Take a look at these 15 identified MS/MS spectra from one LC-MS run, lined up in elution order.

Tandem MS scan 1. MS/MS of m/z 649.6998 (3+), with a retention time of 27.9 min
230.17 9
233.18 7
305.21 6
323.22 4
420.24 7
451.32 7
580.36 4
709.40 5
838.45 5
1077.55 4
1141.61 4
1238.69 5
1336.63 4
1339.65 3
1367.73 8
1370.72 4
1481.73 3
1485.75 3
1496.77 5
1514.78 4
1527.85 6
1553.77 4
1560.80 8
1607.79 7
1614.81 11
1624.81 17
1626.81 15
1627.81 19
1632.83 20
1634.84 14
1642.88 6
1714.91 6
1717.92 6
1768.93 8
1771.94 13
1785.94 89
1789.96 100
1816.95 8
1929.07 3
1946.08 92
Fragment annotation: 305.21 tag ion, 420.24 b1, 451.32 y1, 580.36 y2, 709.40 y3, 838.45 y4, 1238.69 b5, 1367.73 b6, 1496.77 b7, 1527.85 y7
Interpretation: (tmtpro)-DEQK(tmtpro)EEEK(tmtpro)
Confidence: 90%

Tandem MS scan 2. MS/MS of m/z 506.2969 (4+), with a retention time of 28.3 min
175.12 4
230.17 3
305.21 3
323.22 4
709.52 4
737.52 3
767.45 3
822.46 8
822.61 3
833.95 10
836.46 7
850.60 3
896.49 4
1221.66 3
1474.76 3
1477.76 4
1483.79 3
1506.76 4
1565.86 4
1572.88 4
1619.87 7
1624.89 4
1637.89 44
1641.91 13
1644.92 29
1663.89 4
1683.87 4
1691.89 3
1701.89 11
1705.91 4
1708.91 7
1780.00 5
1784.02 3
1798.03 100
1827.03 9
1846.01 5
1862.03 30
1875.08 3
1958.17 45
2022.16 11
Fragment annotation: 175.12 y1, 305.21 tag ion, 709.52 a1, 737.52 b1, 767.45 y3, 822.61 a2, 850.60 b2, 896.49 y4, 1221.66 y7-CH4SO, 2022.16 precursor
Interpretation: (tmtpro)-K(tmtpro)LM(ox)EEC(cam)K(tmtpro)R
Confidence: 90%

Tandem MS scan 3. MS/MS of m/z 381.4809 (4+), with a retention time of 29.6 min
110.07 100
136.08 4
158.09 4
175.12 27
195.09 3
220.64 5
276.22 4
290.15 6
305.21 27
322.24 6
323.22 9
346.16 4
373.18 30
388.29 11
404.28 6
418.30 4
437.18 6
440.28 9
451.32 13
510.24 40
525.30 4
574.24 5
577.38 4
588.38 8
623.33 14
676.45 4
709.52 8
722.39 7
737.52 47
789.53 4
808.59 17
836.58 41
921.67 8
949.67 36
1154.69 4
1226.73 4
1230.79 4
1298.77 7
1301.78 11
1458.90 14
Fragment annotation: 110.07 imm(H), 158.09 y1-NH3, 175.12 y1, 290.15 y2, 305.21 tag ion, 373.18 y3-CH4SO, 437.18 y3, 510.24 y4-CH4SO, 574.24 y4, 623.33 y5-CH4SO, 709.52 a1, 722.39 y6-CH4SO, 737.52 b1, 808.59 a2, 836.58 b2, 921.67 a3, 949.67 b3
Interpretation: (tmtpro)-K(tmtpro)VLHM(ox)DR
Confidence: 99%

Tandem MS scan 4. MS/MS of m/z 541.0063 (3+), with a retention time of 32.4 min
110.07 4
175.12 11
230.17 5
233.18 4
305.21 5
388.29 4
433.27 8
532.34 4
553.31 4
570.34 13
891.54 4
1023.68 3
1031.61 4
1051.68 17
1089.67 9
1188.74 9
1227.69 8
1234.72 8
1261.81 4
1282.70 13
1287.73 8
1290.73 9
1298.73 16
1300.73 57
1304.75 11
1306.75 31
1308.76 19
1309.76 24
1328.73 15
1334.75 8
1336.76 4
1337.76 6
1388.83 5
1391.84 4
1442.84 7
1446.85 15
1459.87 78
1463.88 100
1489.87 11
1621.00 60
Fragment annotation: 175.12 y1, 305.21 tag ion, 433.27 b1, 532.34 b2, 553.31 y5-NH3, 570.34 y5, 1023.68 a4, 1051.68 b4, 1089.67 y7, 1188.74 y8, 1261.81 b6, 1621.00 precursor
Interpretation: (tmtpro)-QVSK(tmtpro)PLANR
Confidence: 90%

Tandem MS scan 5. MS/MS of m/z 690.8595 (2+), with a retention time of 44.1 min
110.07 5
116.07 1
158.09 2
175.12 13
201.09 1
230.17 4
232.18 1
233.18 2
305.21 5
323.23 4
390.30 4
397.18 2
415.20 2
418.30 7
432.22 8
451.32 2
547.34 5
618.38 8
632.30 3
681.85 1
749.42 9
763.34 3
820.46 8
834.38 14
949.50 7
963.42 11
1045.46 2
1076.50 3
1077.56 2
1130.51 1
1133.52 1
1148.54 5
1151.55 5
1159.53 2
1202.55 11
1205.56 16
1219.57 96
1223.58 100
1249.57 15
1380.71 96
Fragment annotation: 158.09 y1-NH3, 175.12 y1, 305.21 tag ion, 390.30 a1, 415.20 y3-NH3, 418.30 b1, 432.22 y3, 547.34 b2, 618.38 b3, 632.30 y5, 681.85 precursor-H2O^2, 749.42 b4, 763.34 y6, 820.46 b5, 834.38 y7, 949.50 b6, 963.42 y8, 1077.56 b7, 1380.71 precursor
Interpretation: (tmtpro)-IEAMAEQER
Confidence: 99%

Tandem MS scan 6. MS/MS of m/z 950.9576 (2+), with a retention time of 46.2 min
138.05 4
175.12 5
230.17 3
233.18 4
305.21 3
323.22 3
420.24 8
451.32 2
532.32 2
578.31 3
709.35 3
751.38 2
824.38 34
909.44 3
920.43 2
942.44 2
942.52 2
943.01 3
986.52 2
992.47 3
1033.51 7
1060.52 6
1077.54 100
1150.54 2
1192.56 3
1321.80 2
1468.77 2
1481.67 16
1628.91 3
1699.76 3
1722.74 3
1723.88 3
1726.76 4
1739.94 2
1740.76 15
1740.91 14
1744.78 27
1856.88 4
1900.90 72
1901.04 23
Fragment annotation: 175.12 y1, 305.21 tag ion, 420.24 b1, 578.31 b3, 709.35 b4, 751.38 y6, 824.38 b5, 909.44 y8, 942.44 precursor-NH3^2, 992.47 b7, 1060.52 y10-NH3, 1077.54 y10, 1150.54 b9, 1192.56 y11, 1481.67 y14, 1900.90 precursor
Interpretation: (tmtpro)-DGTMDPAGTC(cam)TTLTR
Confidence: 99%

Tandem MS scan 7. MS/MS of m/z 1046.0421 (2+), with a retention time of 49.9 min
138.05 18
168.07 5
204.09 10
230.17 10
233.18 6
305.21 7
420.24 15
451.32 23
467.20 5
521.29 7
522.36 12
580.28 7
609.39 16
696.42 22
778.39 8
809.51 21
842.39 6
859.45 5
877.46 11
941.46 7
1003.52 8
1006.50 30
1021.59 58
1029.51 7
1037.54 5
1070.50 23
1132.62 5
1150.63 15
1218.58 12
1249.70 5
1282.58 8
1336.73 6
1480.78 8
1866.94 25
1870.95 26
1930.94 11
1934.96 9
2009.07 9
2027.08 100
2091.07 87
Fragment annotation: 305.21 tag ion, 420.24 b1, 451.32 y1, 521.29 b2, 522.36 y2, 609.39 y3, 696.42 y4, 778.39 b5-CH4SO, 809.51 y5, 842.39 b5, 877.46 b6-CH4SO, 941.46 b6, 1006.50 b7-CH4SO, 1021.59 y7, 1037.54 precursor-NH3^2, 1070.50 b7, 1132.62 y8-H2O, 1150.63 y8, 1218.58 b9-CH4SO, 1249.70 y9, 1282.58 b9, 1336.73 y10, 2091.07 precursor
Interpretation: (tmtpro)-DTM(ox)SSVEPDISSAK(tmtpro)
Confidence: 99%

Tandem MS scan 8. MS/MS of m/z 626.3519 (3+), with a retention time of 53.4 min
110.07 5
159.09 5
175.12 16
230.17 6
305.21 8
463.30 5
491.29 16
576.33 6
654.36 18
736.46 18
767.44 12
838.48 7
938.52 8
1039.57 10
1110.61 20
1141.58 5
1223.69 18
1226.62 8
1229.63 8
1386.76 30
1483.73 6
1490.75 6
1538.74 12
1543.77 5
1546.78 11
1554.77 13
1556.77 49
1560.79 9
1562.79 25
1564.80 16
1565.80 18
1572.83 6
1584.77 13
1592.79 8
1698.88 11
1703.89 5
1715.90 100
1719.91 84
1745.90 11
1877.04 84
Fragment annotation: 159.09 imm(W), 175.12 y1, 305.21 tag ion, 463.30 a1, 491.29 b1, 654.36 b2, 736.46 y3, 767.44 b3, 838.48 b4, 938.52 y5, 1039.57 y6, 1110.61 y7, 1141.58 b7, 1223.69 y8, 1386.76 y9, 1877.04 precursor
Interpretation: (tmtpro)-WYLATSDK(tmtpro)ER
Confidence: 99%

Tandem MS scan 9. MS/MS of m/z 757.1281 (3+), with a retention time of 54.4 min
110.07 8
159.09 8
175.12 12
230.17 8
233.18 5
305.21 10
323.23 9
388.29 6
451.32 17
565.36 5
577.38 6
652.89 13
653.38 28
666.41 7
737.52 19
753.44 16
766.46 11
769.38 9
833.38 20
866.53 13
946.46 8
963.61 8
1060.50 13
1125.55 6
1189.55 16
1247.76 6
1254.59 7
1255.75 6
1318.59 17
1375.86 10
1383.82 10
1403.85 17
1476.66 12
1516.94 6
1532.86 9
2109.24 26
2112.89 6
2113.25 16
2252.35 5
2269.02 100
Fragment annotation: 305.21 tag ion, 451.32 y1, 565.36 y2, 652.89 b7^2, 666.41 y3, 737.52 b1, 753.44 y4, 866.53 y5, 963.61 b3, 1247.76 b6, 1375.86 a8, 1403.85 b8, 1516.94 b9, 1532.86 y12
Interpretation: (tmtpro)-K(tmtpro)PEIGNGVLSTNK(tmtpro)
Confidence: 99%

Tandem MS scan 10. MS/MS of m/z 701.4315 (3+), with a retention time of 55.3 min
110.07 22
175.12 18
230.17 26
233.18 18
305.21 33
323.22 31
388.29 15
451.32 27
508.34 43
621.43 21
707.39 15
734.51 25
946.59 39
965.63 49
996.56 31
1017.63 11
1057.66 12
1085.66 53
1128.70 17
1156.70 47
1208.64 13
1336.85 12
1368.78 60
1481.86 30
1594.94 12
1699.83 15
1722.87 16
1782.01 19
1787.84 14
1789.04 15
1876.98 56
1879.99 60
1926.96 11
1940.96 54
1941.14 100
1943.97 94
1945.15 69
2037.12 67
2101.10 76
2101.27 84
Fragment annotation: 305.21 tag ion, 451.32 y1, 508.34 y2, 621.43 y3, 734.51 y4, 946.59 y6, 1017.63 y7, 1057.66 a4, 1085.66 b4, 1128.70 a5, 1156.70 b5, 1368.78 b7, 1481.86 b8, 1594.94 b9
Interpretation: (tmtpro)-YK(tmtpro)GQAPDLIGK(tmtpro)
Confidence: 99%

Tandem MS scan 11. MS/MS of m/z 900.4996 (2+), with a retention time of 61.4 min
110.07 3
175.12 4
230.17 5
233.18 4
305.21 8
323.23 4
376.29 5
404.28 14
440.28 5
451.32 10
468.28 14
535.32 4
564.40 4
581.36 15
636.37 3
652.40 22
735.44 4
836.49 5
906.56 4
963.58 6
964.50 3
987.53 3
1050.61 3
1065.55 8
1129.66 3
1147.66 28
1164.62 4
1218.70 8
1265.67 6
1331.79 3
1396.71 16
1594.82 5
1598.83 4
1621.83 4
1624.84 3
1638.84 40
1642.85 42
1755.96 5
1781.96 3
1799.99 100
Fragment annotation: 175.12 y1, 305.21 tag ion, 376.29 a1, 404.28 b1, 535.32 b2, 636.37 b3, 735.44 b4, 836.49 b5, 964.50 y10, 1065.55 y11, 1164.62 y12, 1265.67 y13, 1396.71 y14, 1799.99 precursor
Interpretation: (tmtpro)-VMTVTAVTTTATSGR
Confidence: 90%
Likely also present: (tmtpro)-YLAPSGPSGTLK(tmtpro), 2+, precursor 900.03. Ions: 451.32 y1, 564.40 y2, 581.36 b2, 652.40 b3, 906.56 y6, 963.58 y7, 1050.61 y8, 1147.66 y9, 1218.70 y10, 1331.79 y11

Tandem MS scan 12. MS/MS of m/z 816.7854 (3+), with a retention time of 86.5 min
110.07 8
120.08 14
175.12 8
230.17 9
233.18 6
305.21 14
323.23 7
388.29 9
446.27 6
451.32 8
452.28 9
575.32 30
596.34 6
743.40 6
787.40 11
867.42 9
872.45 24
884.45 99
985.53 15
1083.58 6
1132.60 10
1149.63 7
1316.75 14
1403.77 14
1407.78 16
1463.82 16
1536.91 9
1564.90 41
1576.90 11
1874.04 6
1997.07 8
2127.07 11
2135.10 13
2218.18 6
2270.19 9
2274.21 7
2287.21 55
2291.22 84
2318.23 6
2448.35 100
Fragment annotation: 120.08 imm(F), 175.12 y1, 305.21 tag ion, 446.27 y4, 452.28 b1, 575.32 y5, 596.34 b3, 743.40 b4, 787.40 y7, 867.42 y8-NH3, 872.45 b5, 884.45 y8, 985.53 b6, 1132.60 b7, 1316.75 y9, 1463.82 y10, 1536.91 a8, 1564.90 b8, 1576.90 y11, 1874.04 b11, 1997.07 y15, 2448.35 precursor
Interpretation: (tmtpro)-FGSFEIFK(tmtpro)PPDELTGR
Confidence: 99%

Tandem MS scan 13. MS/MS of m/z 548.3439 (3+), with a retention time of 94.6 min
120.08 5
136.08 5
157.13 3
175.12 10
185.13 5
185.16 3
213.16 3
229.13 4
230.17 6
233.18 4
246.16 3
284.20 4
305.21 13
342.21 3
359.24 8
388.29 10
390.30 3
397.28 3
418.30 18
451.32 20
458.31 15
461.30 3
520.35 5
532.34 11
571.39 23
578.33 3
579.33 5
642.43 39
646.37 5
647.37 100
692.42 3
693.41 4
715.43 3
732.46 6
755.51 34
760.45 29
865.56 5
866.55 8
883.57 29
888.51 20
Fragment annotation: 157.13 internal-LA-CO, 175.12 y1, 185.13 internal-LA, 185.16 internal-LV-CO, 213.16 internal-LV, 229.13 y2-NH3, 246.16 y2, 284.20 internal-ALV, 305.21 tag ion, 342.21 y3-NH3, 359.24 y3, 390.30 a1, 397.28 internal-LALV, 418.30 b1, 458.31 y4, 532.34 b2, 571.39 y5, 642.43 y6, 647.37 b3, 732.46 a4, 755.51 y7, 760.45 b4, 866.55 y8-NH3, 883.57 y8, 888.51 b5
Interpretation: (tmtpro)-LNDIQLALVIAR
Confidence: 99%

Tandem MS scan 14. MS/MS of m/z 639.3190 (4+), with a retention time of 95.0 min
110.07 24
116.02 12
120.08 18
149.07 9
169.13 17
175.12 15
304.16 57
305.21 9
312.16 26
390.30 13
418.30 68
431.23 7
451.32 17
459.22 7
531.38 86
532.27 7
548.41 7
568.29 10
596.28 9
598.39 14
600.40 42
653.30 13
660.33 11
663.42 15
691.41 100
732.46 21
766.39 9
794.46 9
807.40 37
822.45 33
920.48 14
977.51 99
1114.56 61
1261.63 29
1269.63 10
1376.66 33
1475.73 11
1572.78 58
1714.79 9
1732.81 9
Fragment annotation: 110.07 imm(H), 120.08 imm(F), 175.12 y1, 304.16 y2, 305.21 tag ion, 312.16 internal-PVD, 390.30 a1, 418.30 b1, 459.22 internal-PVDF, 531.38 b2, 532.27 y4, 596.28 internal-PVDFH, 653.30 internal-PVDFHG, 660.33 y5, 663.42 a3, 691.41 b3, 794.46 a4, 807.40 y6, 822.45 b4, 920.48 y7, 977.51 y8, 1114.56 y9, 1261.63 y10, 1376.66 y11, 1475.73 y12, 1572.78 y13, 1714.79 y14-H2O, 1732.81 y14
Interpretation: (tmtpro)-LLC(cam)MC(cam)PVDFHGIFQLDER
Confidence: 99%

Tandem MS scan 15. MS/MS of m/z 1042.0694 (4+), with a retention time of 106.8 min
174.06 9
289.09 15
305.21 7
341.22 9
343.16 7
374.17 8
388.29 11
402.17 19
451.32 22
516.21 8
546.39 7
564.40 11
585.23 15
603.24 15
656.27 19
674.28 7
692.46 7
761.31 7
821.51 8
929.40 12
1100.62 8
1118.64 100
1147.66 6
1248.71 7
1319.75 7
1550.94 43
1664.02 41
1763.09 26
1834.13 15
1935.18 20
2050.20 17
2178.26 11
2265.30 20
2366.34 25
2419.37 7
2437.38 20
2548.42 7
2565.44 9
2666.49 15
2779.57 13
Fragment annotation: 174.06 b1, 289.09 b2, 305.21 tag ion, 341.22 internal-VLQ, 343.16 internal-DLN, 374.17 a3, 402.17 b3, 451.32 y1, 516.21 b4, 546.39 y2-H2O, 564.40 y2, 585.23 b5-H2O, 603.24 b5, 656.27 b6-H2O, 674.28 b6, 692.46 y3, 761.31 b7, 821.51 y4, 929.40 b9-H2O, 1100.62 y7-H2O, 1118.64 y7, 1550.94 y8, 1664.02 y9, 1763.09 y10, 1834.13 y11, 1935.18 y12, 2050.20 y13, 2178.26 y14, 2265.30 y15, 2366.34 y16, 2419.37 y17-H2O, 2437.38 y17, 2548.42 y18-NH3, 2565.44 y18, 2666.49 y19, 2779.57 y20
Interpretation: (ac)-MDLNSASSVVLQVLTQATSQDTAVLK(tmtpro)PAEEQLK(tmtpro)
Confidence: 99%

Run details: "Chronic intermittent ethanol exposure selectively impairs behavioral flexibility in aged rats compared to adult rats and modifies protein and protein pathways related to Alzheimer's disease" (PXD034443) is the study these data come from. The sample was taken from Rattus norvegicus. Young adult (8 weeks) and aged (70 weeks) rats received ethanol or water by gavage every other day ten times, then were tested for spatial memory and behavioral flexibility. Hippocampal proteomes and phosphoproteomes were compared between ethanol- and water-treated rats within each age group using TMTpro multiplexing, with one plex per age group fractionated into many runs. The sample: material: hippocampus; time: aged (70 weeks old at start); tmt mix: ethanol gavage and water gavage rats; fraction: 14. enzyme=trypsin. The measurements were made on Q Exactive HF.